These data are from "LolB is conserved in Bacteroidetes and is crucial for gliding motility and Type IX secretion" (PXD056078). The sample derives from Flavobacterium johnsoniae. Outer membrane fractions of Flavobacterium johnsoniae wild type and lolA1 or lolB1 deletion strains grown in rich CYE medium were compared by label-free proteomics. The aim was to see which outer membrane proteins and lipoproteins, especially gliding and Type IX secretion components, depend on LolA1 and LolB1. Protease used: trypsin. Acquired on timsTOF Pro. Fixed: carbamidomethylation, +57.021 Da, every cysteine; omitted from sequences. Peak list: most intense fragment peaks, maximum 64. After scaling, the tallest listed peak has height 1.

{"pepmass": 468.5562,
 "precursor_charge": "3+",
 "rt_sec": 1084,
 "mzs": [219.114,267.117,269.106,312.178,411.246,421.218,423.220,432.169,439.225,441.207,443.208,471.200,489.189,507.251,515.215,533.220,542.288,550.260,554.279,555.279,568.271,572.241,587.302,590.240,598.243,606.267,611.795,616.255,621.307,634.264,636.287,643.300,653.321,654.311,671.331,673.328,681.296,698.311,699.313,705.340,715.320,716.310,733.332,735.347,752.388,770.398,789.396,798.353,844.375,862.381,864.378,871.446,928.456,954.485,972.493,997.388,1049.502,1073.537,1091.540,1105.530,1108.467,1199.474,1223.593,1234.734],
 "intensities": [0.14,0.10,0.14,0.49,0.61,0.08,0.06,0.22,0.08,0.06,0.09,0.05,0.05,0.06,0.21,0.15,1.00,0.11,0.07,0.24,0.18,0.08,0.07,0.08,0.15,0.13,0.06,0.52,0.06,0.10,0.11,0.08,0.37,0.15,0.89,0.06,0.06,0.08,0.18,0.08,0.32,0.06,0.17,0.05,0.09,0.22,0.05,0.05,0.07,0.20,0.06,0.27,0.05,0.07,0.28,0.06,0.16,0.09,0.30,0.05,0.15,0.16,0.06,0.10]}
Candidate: YMHTTVEMVHR
Conf.: high
Close rivals: none close
Chemical formula: C60H94N18O17S2
Theoretical neutral mass: 1402.6486 Da
Mass error: -1.3 ppm
Matched intensity: 69%
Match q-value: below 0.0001
Stretches of unproven order: Y1-M2, H10-R11
Interpreted peaks: 542.288 -> y4; 671.331 -> y5; 411.246 -> y3; 616.255 -> b5-H2O; 312.178 -> y2; 653.321 -> y5-H2O; 715.320 -> b6-H2O; 1091.540 -> y9-H2O; 972.493 -> y8; 871.446 -> y7; 555.279 -> y9 2+; 432.169 -> b3; 770.398 -> y6; 862.381 -> b7; 733.332 -> b6; 654.311 -> y5-NH3; 533.220 -> b4; 269.106 -> internal MH; 606.267 -> b10-H2O 2+; 634.264 -> b5; 267.117 -> b4 2+; 752.388 -> y6-H2O; 705.340 -> a6; 844.375 -> b7-H2O; 954.485 -> y8-H2O; 611.795 -> y10-H2O 2+; 471.200 -> internal MHTT